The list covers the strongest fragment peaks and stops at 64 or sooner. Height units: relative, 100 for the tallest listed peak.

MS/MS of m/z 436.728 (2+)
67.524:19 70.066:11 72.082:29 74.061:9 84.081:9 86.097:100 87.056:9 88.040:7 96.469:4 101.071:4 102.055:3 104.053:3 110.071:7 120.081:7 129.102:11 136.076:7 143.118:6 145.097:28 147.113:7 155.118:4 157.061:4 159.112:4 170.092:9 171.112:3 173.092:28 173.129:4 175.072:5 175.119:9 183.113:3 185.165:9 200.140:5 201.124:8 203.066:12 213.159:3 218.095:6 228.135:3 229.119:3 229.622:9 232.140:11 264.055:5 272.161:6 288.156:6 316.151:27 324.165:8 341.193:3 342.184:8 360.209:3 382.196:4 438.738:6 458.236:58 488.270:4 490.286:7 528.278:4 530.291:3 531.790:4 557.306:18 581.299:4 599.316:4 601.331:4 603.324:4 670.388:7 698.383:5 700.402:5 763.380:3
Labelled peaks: imm. P = 70.07 | imm. V = 72.08 | imm. L/I = 86.10 | imm. D = 88.04 | imm. E = 102.06 | a2 = 175.07 | y1 = 175.12 | int(IV-CO) = 185.17 | int(DI-CO) = 201.12 | b2 = 203.07 | int(IV) = 213.16 | int(DI) = 229.12 | y4(2+) = 229.62 | y2 = 232.14 | a3 = 288.16 | b3 = 316.15 | y4 = 458.24 | y5 = 557.31 | y6 = 670.39
Match: SDIVPEGR
Probability correct: 95%
Elemental formula: C36H61N11O14; Intensity explained: 53%; Stretches of unproven order: S1-D2, P5-E6

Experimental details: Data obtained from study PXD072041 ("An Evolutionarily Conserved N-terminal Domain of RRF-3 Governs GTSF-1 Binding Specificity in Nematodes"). The study covers Caenorhabditis briggsae and Pristionchus pacificus. Sample conditions: material: whole animals (gravid adults); genotype: wild type; treatment: IgG control (rabbit IgG); time: adult; extract: immunoprecipitation. Peptides were produced with trypsin as the protease. The instrument in this experiment was Q Exactive Plus; ions were fragmented by HCD.